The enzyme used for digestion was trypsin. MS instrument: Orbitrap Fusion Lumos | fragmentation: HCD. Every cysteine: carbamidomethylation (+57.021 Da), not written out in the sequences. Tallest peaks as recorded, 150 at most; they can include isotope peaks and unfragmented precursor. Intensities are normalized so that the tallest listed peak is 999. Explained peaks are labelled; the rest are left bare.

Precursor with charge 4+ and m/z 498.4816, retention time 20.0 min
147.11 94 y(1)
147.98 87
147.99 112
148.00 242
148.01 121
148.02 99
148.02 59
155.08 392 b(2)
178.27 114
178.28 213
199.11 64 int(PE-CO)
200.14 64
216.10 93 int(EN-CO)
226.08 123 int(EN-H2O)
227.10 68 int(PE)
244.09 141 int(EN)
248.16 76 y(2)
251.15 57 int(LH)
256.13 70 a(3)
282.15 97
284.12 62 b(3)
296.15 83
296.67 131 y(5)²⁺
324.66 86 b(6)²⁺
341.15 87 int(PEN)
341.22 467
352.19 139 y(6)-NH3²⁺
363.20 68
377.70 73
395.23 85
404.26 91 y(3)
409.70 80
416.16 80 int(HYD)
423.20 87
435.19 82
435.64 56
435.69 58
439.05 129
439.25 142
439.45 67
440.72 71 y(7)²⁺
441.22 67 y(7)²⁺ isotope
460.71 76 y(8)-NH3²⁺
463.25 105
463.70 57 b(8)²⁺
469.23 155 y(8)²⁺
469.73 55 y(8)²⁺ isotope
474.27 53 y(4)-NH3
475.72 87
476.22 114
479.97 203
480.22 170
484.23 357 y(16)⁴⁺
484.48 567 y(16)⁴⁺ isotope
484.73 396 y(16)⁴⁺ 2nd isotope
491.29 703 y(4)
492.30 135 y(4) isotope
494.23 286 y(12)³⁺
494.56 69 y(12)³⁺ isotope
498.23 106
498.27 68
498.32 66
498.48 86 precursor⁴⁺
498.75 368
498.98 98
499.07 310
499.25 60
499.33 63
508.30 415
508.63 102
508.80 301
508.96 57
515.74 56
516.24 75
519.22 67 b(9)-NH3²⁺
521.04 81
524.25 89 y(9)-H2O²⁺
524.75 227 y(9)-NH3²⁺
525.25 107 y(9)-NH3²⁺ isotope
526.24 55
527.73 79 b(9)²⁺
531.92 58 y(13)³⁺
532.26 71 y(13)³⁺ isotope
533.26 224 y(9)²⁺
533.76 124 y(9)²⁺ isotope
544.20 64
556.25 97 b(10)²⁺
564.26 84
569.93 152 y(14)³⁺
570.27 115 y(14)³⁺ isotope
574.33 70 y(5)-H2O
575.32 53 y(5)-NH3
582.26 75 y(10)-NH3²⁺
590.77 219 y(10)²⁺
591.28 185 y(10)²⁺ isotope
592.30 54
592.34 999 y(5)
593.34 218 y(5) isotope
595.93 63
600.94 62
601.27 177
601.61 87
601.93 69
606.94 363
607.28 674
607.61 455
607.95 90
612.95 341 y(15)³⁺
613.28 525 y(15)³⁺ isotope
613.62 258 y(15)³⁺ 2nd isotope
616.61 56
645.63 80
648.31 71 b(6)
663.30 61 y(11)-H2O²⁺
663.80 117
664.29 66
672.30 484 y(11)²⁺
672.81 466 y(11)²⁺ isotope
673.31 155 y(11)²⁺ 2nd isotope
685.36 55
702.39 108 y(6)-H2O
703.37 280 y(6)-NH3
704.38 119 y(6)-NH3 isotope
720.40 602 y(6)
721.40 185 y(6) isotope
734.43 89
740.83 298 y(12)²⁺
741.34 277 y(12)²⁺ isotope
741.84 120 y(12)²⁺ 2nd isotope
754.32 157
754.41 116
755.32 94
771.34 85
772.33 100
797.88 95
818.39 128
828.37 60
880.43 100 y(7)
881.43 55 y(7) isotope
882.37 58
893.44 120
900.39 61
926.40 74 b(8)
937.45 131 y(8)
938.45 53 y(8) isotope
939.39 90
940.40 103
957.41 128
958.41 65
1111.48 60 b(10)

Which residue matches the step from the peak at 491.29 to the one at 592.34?
Observed difference: 101.05. Matching residue: threonine (T). Residue mass: 101.05.

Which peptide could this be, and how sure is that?
GPENLHYDQGCQTSRTK, probability 99%